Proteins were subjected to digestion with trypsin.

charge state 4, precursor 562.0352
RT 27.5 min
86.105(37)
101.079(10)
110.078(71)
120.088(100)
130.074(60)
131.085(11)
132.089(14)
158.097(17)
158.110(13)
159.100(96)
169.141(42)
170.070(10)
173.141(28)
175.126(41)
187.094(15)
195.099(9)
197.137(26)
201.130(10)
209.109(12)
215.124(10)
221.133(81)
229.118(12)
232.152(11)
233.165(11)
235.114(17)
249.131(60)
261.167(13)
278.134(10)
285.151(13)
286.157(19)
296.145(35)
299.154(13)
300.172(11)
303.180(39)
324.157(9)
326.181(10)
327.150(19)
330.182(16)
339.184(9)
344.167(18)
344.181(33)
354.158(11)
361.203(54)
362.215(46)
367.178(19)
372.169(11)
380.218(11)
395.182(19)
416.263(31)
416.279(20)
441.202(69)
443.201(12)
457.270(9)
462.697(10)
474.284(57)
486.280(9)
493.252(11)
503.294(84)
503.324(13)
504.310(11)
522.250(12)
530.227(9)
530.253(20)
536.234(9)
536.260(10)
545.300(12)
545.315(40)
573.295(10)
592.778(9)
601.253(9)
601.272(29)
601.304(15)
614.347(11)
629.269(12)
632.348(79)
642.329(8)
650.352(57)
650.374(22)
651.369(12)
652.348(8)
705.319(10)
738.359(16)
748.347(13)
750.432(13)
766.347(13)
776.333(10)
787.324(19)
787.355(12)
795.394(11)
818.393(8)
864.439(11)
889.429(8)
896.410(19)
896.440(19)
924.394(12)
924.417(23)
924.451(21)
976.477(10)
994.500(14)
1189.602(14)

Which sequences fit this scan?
{"TGHAYAWHFLVSGWSALWR": "99%"}

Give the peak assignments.
ion	m/z
a2	131.085
y1-NH3	158.097
b3-H2O	278.134
b3	296.145
y2-NH3	344.167
y2	361.203
b4	367.178
int HAY	372.169
int AWH	395.182
int HAYA	443.201
y3-NH3	457.270
b8 2+	462.697
y3	474.284
b5	530.227
b9 2+	536.234
y4	545.315
b10 2+	592.778
b6	601.272
y5-H2O	614.347
y5	632.348
b11 2+	642.329
y11-H2O 2+	652.348
b13-H2O 2+	705.319
b7	787.355
a8	896.410
b8	924.417